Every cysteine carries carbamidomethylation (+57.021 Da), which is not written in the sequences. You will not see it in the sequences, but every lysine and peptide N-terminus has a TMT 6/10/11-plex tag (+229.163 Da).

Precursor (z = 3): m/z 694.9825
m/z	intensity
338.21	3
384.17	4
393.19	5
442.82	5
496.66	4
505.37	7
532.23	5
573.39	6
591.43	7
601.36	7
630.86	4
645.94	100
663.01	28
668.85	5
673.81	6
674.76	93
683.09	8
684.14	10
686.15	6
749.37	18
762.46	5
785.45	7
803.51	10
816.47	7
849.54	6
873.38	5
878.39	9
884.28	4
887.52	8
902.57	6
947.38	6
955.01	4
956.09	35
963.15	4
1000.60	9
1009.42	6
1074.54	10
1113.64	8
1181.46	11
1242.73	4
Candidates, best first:
- QGWTTVGDMEGCGHYR, 0.99
PTMs: only the fixed ones
Formula: C85[13C]4H132N25[15N]O28S2
Precursor mass error: +0.3 ppm
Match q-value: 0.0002
Protein: Misshapen-like kinase 1 (MINK1, Q8N4C8)
Position in protein: 1105-1120
Ion assignments:
y2	338.21
y8 2+	505.37
y4	532.23
a3	573.39
y10 2+	591.43
b3	601.36
y6	749.37
b5-H2O	785.45
b5	803.51
b14 2+	873.38
y7	878.39
b6	902.57
b15 2+	955.01
y8	1009.42
b8	1074.54
y10	1181.46

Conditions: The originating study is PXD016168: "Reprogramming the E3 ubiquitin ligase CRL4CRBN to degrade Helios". Sample: Homo sapiens. Sample details: run type: fraction series; strain: Jurkat; material: cells; health: T-cell acute lymphoblastic leukemia cell line; time: 4 hours; tmt channels: vehicle (DMSO) x3, ALV1 1 µM, ALV2 1 µM; fraction: 23. Proteins were subjected to digestion with trypsin. Fragmentation was carried out by CID, with Orbitrap Fusion Lumos as the instrument. Expect fragment mass errors of up to 0.5 m/z.